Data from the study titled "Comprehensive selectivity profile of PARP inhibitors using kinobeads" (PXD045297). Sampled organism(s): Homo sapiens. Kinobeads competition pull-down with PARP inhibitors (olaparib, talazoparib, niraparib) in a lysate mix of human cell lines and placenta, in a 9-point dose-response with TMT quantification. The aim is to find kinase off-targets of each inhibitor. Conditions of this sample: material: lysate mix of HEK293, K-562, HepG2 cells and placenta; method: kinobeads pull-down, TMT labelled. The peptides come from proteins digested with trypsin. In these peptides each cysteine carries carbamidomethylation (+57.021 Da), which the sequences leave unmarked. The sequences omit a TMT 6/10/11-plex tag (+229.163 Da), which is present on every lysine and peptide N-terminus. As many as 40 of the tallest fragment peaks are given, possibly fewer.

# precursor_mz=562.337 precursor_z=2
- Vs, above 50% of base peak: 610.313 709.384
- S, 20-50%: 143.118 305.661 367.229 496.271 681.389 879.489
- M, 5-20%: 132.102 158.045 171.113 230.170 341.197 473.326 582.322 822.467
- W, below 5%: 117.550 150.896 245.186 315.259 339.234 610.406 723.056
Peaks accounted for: y1+ (132.102), int IG-CO (143.118), int IG (171.113), whole tag (230.170), y2+ (245.186), a1+ (339.234), b1+ (367.229), b2+ (496.271), a3+ (582.322), b3+ (610.313), a4+ (681.389), b4+ (709.384), b5+ (822.467), b6+ (879.489)
Possible peptides: {"HENVIGLL": "almost certain, 99%"}
Formula: C48[13C]4H87N12[15N]O14 | Theoretical neutral mass: 1122.6600 Da | Explained intensity: 81% | Cleavages seen: 7 of 7 | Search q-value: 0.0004 | Peptide ends: one end was not made by the enzyme | Order taken from the database: none